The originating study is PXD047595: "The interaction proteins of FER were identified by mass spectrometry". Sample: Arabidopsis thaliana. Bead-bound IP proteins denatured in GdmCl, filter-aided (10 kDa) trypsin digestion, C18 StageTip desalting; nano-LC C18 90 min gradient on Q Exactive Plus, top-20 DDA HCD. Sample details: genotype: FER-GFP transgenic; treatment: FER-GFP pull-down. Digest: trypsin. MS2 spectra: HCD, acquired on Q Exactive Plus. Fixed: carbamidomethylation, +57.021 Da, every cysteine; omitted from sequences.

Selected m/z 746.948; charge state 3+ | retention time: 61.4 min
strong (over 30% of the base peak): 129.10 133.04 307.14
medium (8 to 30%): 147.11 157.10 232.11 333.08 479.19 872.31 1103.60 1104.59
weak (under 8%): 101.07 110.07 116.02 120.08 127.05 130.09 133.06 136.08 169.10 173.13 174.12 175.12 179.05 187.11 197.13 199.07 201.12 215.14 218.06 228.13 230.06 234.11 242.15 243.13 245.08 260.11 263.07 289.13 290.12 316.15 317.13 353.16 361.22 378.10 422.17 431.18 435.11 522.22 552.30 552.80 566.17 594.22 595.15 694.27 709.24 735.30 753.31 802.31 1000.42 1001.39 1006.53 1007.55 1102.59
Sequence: GVCGDM[Oxidation]DMDEIKYDDGN[Deamidated]CK
Assignment confidence: 70%
Next best: GVCGDMDM[Oxidation]DEIKYDDGN[Deamidated]CK 25%
The fragments leave the site open.
Measured neutral mass: 2237.822 Da
Labelled peaks, assuming the first: a2 = 129.10 | y1-17 = 130.09 | Imm-C(cam) = 133.04 | Imm-Y = 136.08 | y1 = 147.11 | b2 = 157.10 | EI-28 internal = 215.14 | CG internal = 218.06 | VC-28 internal = 232.11 | EI internal = 243.13 | DE internal = 245.08 | VC internal = 260.11 | DM[Oxidation] internal = 263.07 | a3 = 289.13 | y2-17 = 290.12 | y2 = 307.14 | b3 = 317.13 | CGD internal = 333.08 | DM[Oxidation]D internal = 378.10 | y3 = 422.17 | y4 = 479.19 | KYDD internal = 522.22 | y5 = 594.22 | y6 = 709.24 | y13(2+) = 802.31 | y7 = 872.31